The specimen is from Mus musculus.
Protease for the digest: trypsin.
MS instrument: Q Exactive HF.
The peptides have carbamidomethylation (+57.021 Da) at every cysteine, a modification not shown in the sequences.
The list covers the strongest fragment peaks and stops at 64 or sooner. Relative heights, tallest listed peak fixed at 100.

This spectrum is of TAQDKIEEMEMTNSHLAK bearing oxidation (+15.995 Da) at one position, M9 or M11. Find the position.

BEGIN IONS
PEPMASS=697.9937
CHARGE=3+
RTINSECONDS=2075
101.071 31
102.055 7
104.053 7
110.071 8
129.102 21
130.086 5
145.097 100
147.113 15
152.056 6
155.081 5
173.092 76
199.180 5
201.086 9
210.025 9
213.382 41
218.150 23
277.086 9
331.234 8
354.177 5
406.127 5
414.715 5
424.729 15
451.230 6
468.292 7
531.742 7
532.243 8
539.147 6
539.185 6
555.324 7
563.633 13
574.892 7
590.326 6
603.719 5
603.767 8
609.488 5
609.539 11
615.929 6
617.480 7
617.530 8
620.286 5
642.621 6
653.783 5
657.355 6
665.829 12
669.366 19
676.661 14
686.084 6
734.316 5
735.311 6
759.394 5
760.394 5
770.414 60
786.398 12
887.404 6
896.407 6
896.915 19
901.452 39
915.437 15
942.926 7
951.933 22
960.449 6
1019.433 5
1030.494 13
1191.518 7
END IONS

Placement on M9 fits y8 at 901.452, y9 at 1030.494 and b10 at 1191.518; placement on M11 does not. With the modification at M9, the peptide reads TAQDKIEEM[Oxidation]EMTNSHLAK.

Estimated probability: 0.99
Ion assignments: 101.071 (imm Q); 102.055 (imm E); 104.053 (imm M); 110.071 (imm H); 129.102 (y1-18); 130.086 (y1-17); 145.097 (a2); 147.113 (y1); 155.081 (b2-18); 173.092 (b2); 218.150 (y2); 277.086 (internal-EM[Oxidation]); 331.234 (y3); 406.127 (internal-EEM[Oxidation]); 451.230 (y8^2+); 468.292 (y4); 531.742 (b9^2+); 532.243 (b9^2+ isotope); 555.324 (y5); 657.355 (b6); 669.366 (y6); 676.661 (p-64^3+); 770.414 (y7); 786.398 (b7); 887.404 (y15-18^2+); 896.407 (y15^2+); 901.452 (y8); 915.437 (b8); 951.933 (y16-17^2+); 960.449 (y16^2+); 1030.494 (y9); 1191.518 (b10)